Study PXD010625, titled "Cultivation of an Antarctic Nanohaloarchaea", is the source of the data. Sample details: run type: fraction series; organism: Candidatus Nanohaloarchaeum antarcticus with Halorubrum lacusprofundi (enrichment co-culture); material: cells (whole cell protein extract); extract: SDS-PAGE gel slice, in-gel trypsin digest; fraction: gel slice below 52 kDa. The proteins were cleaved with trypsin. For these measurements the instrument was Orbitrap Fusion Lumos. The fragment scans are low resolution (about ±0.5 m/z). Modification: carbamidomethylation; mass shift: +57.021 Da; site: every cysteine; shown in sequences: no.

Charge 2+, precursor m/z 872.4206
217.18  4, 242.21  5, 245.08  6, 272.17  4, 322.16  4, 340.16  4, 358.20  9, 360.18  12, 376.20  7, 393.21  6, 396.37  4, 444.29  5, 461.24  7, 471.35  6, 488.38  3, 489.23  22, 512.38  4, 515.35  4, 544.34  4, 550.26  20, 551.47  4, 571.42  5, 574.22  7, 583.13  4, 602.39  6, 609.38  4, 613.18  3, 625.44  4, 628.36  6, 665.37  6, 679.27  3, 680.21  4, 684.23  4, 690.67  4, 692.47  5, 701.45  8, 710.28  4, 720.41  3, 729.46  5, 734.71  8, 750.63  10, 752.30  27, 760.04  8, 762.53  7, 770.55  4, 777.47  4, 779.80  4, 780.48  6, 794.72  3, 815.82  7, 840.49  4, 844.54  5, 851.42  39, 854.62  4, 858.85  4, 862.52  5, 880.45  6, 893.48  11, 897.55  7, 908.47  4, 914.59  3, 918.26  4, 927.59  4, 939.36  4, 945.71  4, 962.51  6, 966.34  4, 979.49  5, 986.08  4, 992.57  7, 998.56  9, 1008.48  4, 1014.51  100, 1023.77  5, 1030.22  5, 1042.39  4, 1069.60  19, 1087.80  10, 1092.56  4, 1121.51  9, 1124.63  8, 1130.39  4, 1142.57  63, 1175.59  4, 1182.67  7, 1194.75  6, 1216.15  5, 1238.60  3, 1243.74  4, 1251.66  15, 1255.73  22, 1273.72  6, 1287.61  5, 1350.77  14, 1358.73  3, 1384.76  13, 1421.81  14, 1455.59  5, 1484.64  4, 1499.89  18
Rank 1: IMDELKYVSDNFNR
Match confidence: 99%
Also possible: -
Calculated monoisotopic mass: 1742.8298 Da
Bond coverage: 9 of 13
Measured neutral mass: 1742.827 Da
Residues the ladder does not order: I1-M2, N11-R14
Peak assignments: 217.18 = a2 | 245.08 = b2 | 272.17 = y2-NH3 | 360.18 = b3 | 461.24 = a4 | 489.23 = b4 | 550.26 = y4 | 574.22 = a5 | 602.39 = b5 | 628.36 = y10^2+ | 665.37 = y5 | 750.63 = y12^2+ | 752.30 = y6 | 851.42 = y7 | 893.48 = b7 | 992.57 = b8 | 1014.51 = y8 | 1124.63 = y9-H2O | 1142.57 = y9 | 1194.75 = b10 | 1238.60 = y10-NH3 | 1255.73 = y10 | 1384.76 = y11 | 1499.89 = y12